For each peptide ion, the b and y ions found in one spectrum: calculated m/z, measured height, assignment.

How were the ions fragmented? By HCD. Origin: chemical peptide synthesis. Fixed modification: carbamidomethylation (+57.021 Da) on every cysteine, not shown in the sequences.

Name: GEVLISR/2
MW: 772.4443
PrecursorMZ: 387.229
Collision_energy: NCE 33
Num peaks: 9
175.119 36 y1
187.071 60 b2
244.663 1 y4(2+)
262.151 25 y2
286.140 13 b3
375.235 64 y3
399.224 1 b4
488.319 100 y4
587.388 59 y5

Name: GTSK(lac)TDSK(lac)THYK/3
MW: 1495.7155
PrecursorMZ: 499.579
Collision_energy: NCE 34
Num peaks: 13
147.113 66 y1
159.076 67 b2
310.176 70 y2
418.219 54 y6(2+)
447.235 46 y3
526.256 74 y8(2+)
548.283 88 y4
626.314 34 y9(2+)
669.830 22 y10(2+)
748.399 30 y5
835.431 60 y6
950.458 64 y7
1051.505 100 y8

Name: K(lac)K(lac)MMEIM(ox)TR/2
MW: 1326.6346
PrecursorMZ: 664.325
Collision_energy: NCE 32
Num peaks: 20
175.119 31 y1
276.167 8 y2
332.164 5 b4(2+)
398.688 1 y6(2+)
401.239 78 b2
423.202 11 y3
464.208 1 y7(2+)
526.745 1 b7(2+)
532.280 29 b3
536.286 17 y4
564.267 5 y8(2+)
663.320 4 b4
665.329 61 y5
792.363 3 b5
796.369 46 y6
905.447 1 b6
927.410 100 y7
1052.483 1 b7
1127.526 18 y8
1153.530 1 b8

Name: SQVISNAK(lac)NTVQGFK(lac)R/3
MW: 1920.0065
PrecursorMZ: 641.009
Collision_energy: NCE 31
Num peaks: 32
175.119 18 y1
216.098 100 b2
261.655 2 y3(2+)
315.166 56 b3
354.195 4 y5(2+)
375.235 7 y2
403.730 2 y6(2+)
428.250 13 b4
507.764 1 b9(2+)
511.275 1 y8(2+)
515.282 4 b5
522.303 6 y3
558.288 1 b10(2+)
579.325 39 y4
629.325 2 b6
671.852 1 b12(2+)
700.362 9 b7
707.383 80 y5
747.389 1 y12(2+)
803.931 1 y13(2+)
806.452 21 y6
853.465 1 y14(2+)
900.479 9 b8
907.500 9 y7
1014.521 1 b9
1021.543 19 y8
1115.569 1 b10
1214.638 1 b11
1221.659 4 y9
1292.696 1 y10
1493.771 1 y12
1546.786 1 b14

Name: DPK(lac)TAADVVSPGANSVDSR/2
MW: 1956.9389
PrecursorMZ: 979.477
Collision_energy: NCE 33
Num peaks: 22
175.119 17 y1
213.087 6 b2
262.151 71 y2
377.178 14 y3
413.203 64 b3
514.251 27 b4
585.288 12 b5
656.325 23 b6
677.321 6 y6
748.358 6 y7
771.352 25 b7
805.380 9 y8
870.420 20 b8
902.433 78 y9
969.489 6 b9
989.465 100 y10
1088.533 75 y11
1187.601 40 y12
1302.628 42 y13
1373.666 43 y14
1444.703 43 y15
1545.750 28 y16

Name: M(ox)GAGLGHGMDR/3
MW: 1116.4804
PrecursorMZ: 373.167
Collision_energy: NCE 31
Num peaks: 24
145.577 1 y2(2+)
175.119 42 y1
205.064 15 b2
239.608 1 y4(2+)
276.101 5 b3
290.146 8 y2
308.137 57 y5(2+)
320.647 1 b7(2+)
336.648 75 y6(2+)
349.158 1 b8(2+)
393.190 18 y7(2+)
421.186 17 y3
421.701 56 y8(2+)
446.207 1 b5
457.219 19 y9(2+)
472.192 1 b10(2+)
478.208 100 y4
485.730 27 y10(2+)
503.228 2 b6
615.267 15 y5
672.288 32 y6
785.372 2 y7
842.394 4 y8
913.431 1 y9

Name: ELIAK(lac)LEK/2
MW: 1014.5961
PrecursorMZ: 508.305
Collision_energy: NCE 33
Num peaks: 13
147.113 30 y1
243.134 26 b2
276.155 12 y2
330.700 3 y5(2+)
356.218 3 b3
387.242 13 y6(2+)
389.239 27 y3
427.255 1 b4
589.356 47 y4
627.371 2 b5
660.393 100 y5
773.477 64 y6
886.561 2 y7

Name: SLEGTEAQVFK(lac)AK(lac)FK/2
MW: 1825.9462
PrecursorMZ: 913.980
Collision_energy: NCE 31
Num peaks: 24
147.113 26 y1
201.123 84 b2
294.181 42 y2
330.166 19 b3
387.187 9 b4
494.297 49 y3
565.334 60 y4
570.327 1 y8(2+)
688.315 5 b7
749.401 2 y12(2+)
765.451 30 y5
813.922 1 y13(2+)
816.373 1 b8
912.519 100 y6
1011.587 61 y7
1139.646 43 y8
1210.683 53 y9
1262.626 2 b11
1339.726 35 y10
1440.773 17 y11
1497.795 16 y12
1533.780 3 b13
1626.837 4 y13
1680.848 3 b14

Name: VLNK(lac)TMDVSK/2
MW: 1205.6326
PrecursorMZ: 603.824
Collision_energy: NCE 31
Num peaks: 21
147.113 33 y1
213.160 53 b2
234.145 29 y2
327.203 14 b3
333.213 20 y3
340.668 1 y6(2+)
380.207 2 b6(2+)
437.721 1 b7(2+)
440.726 6 y7(2+)
448.240 16 y4
497.747 16 y8(2+)
527.319 8 b4
554.289 15 y9(2+)
579.281 31 y5
680.328 56 y6
759.407 1 b6
874.434 3 b7
880.444 38 y7
994.487 100 y8
1060.534 1 b9
1107.571 12 y9

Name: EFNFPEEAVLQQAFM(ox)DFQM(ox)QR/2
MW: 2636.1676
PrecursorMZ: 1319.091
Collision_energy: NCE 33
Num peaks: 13
175.119 76 y1
277.118 74 b2
303.178 37 y2
391.161 100 b3
450.213 37 y3
538.230 32 b4
578.271 39 y4
725.340 61 y5
840.367 36 y6
964.405 18 b8
1134.471 38 y8
1461.625 33 y11
1574.709 39 y12